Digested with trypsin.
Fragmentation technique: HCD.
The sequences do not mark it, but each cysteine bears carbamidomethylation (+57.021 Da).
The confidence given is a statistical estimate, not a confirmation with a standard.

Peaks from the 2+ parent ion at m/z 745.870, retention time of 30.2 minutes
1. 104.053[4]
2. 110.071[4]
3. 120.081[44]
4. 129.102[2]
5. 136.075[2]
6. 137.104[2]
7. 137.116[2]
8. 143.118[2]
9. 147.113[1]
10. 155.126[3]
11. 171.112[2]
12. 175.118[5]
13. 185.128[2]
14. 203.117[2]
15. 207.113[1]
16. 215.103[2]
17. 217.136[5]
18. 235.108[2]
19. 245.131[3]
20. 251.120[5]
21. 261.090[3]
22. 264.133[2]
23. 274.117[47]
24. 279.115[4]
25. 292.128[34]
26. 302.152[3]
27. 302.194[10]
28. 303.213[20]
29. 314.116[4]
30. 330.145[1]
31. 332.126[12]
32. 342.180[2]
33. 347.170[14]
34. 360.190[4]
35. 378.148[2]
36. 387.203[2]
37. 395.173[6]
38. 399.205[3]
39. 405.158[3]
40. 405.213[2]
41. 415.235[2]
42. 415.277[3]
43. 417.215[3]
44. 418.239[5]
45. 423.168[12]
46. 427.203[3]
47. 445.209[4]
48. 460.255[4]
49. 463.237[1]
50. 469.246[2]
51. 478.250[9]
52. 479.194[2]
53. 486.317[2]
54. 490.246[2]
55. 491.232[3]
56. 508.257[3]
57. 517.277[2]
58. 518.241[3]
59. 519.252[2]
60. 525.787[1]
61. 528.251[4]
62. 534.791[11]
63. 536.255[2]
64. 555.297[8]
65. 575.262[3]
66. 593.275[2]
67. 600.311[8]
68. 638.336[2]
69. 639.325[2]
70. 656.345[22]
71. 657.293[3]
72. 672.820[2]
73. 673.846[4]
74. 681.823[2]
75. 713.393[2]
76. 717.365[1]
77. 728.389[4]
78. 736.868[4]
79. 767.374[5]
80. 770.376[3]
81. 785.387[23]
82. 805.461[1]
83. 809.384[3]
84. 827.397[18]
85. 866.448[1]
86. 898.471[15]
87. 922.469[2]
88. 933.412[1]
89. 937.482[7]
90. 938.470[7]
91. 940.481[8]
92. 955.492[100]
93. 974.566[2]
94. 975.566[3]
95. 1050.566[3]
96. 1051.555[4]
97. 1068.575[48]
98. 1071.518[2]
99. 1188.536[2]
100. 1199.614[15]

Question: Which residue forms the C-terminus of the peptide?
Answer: The residue is lysine (K).

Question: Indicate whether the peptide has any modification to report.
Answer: Nope.

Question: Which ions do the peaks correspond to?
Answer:
147.11	y(1)
303.21	y(2)
418.24	y(3)
555.30	y(4)
656.35	y(5)
785.39	y(6)
898.47	y(7)
955.49	y(8)
478.25	y(8) 2+
1068.58	y(9)
534.79	y(9) 2+
1199.61	y(10)
600.31	y(10) 2+
673.85	y(11) 2+
717.37	y(12) 2+
292.13	b(3)
423.17	b(4)
536.26	b(5)
593.28	b(6)
1188.54	b(11)
672.82	b(12) 2+
129.10	y(1)-H2O
638.34	y(5)-H2O
767.37	y(6)-H2O
937.48	y(8)-H2O
938.47	y(8)-NH3
469.25	y(8)-H2O 2+
1050.57	y(9)-H2O
1051.56	y(9)-NH3
525.79	y(9)-H2O 2+
274.12	b(3)-H2O
405.16	b(4)-H2O
518.24	b(5)-H2O
575.26	b(6)-H2O
528.25	b(10)-H2O 2+
264.13	a(3)
395.17	a(4)
508.26	a(5)
736.87	parent-H2O 2+
143.12	internal LG-CO
171.11	internal LG
207.11	internal SF-CO
217.14	internal ML-CO
235.11	internal SF
245.13	internal ML
251.12	internal FM-CO
279.12	internal FM
302.15	internal MLG
415.24	internal MLGL
104.05	immonium M
110.07	immonium H
120.08	immonium F

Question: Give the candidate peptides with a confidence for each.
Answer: GSFMLGLETHDRK 99%